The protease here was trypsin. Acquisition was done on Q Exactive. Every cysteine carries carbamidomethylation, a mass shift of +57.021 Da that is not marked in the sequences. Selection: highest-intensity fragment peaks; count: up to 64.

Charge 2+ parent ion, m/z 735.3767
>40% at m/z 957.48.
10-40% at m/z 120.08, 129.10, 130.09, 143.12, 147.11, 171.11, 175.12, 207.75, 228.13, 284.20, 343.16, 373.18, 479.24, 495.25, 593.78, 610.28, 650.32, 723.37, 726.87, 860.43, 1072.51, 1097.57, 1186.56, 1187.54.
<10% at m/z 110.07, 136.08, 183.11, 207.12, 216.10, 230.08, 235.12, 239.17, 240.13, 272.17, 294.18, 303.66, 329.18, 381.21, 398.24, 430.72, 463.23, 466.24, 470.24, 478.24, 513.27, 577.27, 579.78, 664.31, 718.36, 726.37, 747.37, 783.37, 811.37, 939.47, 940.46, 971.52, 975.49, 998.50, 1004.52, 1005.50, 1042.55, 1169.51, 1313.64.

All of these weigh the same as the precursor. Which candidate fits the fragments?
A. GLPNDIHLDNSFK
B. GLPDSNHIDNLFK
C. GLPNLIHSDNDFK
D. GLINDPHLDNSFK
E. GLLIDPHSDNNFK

D: GLINDPHLDNSFK.

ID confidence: 0.99
Peak assignments: H immonium (110.07), F immonium (120.08), y1-H2O (129.10), y1-NH3 (130.09), a2 (143.12), y1 (147.11), b2 (171.11), int. PH-CO (207.12), int. IN (228.13), int. ND (230.08), int. PH (235.12), b3 (284.20), y2 (294.18), int. IND (343.16), y3 (381.21), b4 (398.24), y7++ (430.72), int. DPHL (463.23), y8-H2O++ (470.24), y4-NH3 (478.24), y8++ (479.24), y4 (495.25), b5 (513.27), int. PHLDN (577.27), b11-H2O++ (579.78), y10++ (593.78), y5 (610.28), y11++ (650.32), int. PHLDNS (664.31), y6 (723.37), parent-H2O++ (726.37), parent-NH3++ (726.87), b7 (747.37), y7 (860.43), y8-H2O (939.47), y8-NH3 (940.46), y8 (957.48), b9 (975.49), y9 (1072.51), y10-NH3 (1169.51), y10 (1186.56)
Likely also present: RTDVYAQAVYQR, charge 2, m/z 735.38; its peaks: y1 (175.12), b3 (373.18), y3 (466.24), y8 (998.50), b9 (1004.52), y9 (1097.57)